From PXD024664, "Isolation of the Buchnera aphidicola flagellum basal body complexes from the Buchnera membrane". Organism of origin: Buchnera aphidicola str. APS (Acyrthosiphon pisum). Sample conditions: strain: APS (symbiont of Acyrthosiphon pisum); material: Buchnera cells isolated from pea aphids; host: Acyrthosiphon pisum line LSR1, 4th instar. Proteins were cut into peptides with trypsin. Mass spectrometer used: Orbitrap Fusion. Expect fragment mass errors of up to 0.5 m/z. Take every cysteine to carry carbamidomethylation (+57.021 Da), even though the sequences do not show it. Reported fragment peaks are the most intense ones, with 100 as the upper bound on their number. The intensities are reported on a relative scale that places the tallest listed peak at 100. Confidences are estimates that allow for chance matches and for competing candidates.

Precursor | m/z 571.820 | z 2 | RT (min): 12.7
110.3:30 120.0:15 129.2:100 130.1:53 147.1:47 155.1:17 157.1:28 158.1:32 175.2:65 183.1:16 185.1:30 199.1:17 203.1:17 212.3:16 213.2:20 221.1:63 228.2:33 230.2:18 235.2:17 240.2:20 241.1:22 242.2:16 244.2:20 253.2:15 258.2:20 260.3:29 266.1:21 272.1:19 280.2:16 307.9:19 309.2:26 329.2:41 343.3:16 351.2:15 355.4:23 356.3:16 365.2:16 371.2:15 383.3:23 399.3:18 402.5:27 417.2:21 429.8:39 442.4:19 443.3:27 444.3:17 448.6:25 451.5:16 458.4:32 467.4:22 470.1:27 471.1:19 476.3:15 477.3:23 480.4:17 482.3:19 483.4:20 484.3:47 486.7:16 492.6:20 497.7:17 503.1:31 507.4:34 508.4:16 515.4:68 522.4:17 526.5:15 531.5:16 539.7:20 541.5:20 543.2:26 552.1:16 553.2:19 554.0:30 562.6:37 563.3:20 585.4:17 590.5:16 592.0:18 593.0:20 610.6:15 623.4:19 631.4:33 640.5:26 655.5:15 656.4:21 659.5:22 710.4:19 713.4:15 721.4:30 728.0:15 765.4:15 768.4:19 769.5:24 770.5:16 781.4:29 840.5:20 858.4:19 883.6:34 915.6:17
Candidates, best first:
* INFHKNEIK [almost certain]
PTMs: none; Calculated mass: 1141.6244 Da; Intensity explained: 24%; Backbone bonds with an ion: 7 of 8; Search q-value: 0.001; From protein: Large ribosomal subunit protein uL1 (rplA, P57149); Residues whose order the peaks leave open: N6-E7
Fragment annotation:
147.1 → y1
260.3 → y2
503.1 → y4
631.4 → y5
768.4 → y6
915.6 → y7
458.4 → y7++
515.4 → y8++
228.2 → b2
640.5 → b5
883.6 → b7
129.2 → y1-H2O
623.4 → b5-NH3
562.6 → p-H2O++
110.3 → immonium H
120.0 → immonium F